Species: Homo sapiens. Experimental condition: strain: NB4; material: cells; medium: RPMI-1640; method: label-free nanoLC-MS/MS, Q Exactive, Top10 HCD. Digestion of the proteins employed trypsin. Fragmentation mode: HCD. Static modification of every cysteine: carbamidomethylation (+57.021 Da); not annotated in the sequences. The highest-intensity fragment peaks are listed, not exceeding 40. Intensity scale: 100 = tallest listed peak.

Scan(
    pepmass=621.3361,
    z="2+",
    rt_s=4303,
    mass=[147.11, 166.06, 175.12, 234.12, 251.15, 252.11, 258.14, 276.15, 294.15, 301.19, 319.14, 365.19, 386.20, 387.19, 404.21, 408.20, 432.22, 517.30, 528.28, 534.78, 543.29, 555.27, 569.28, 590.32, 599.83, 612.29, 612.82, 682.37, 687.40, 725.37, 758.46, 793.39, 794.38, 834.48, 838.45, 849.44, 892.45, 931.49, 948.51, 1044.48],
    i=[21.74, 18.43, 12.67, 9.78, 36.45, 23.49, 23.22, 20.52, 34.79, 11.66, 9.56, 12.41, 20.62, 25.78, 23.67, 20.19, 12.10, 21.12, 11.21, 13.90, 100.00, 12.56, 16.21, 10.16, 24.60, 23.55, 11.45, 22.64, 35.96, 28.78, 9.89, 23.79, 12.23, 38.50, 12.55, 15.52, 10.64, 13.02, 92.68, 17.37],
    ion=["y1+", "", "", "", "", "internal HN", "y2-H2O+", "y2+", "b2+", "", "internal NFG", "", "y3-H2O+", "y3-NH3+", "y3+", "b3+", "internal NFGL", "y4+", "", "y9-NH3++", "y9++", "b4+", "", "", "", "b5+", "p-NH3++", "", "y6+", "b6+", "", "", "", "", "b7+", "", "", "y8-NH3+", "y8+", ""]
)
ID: [Carbamyl]-IHNFGLIQEK [firm]
Modified residues: carbamylation on the N-terminus | Calculated monoisotopic mass: 1240.6564 Da | Precursor mass error: +1.0 ppm | Intensity explained: 66% | Bonds covered: 9 of 9 | Species: Homo sapiens | Order not shown by the fragments: none